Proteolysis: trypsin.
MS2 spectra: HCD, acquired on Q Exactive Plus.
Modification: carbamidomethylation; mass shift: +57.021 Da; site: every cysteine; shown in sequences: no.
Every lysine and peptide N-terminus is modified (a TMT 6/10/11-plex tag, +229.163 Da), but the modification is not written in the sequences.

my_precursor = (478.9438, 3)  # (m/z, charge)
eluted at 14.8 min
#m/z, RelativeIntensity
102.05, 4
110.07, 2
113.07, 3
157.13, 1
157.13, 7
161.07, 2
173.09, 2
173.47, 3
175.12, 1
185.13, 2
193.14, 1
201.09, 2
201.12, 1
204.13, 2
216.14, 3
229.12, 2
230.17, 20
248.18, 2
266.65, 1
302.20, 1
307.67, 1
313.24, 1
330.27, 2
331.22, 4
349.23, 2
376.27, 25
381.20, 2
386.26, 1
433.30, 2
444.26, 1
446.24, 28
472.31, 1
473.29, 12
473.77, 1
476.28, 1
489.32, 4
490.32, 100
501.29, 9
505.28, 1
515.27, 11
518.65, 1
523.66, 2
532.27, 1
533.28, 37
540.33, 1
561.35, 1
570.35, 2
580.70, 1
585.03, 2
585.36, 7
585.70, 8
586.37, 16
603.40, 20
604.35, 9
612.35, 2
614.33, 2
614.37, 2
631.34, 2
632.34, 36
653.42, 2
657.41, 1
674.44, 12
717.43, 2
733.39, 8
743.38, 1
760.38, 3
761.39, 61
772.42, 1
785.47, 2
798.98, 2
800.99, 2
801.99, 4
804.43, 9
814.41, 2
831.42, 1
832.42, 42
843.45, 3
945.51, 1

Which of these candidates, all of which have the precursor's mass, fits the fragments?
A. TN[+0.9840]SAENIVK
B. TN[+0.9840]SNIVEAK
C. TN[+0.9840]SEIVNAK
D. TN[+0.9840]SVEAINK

The peptide is TN[+0.9840]SVEAINK (D). b and y ions matched to peaks: 4 for A, 4 for B, 5 for C and 12 for D.

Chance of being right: 0.99
Annotated peaks:
376.27 → y_1
490.32 → y_2
603.40 → y_3
302.20 → y_3++
674.44 → y_4
331.22 → b_1
446.24 → b_2
533.28 → b_3
632.34 → b_4
761.39 → b_5
832.42 → b_6
945.51 → b_7
473.29 → y_2-NH3
586.37 → y_3-NH3
657.41 → y_4-NH3
785.47 → y_5-H2O
515.27 → b_3-H2O
614.33 → b_4-H2O
743.38 → b_5-H2O
814.41 → b_6-H2O
505.28 → a_3
604.35 → a_4
733.39 → a_5
804.43 → a_6
157.13 → AI-CO internal
173.09 → EA-CO internal
185.13 → AI internal
201.09 → EA internal
201.12 → VE-CO internal
229.12 → VE internal
102.05 → Imm-E
230.17 → tag ion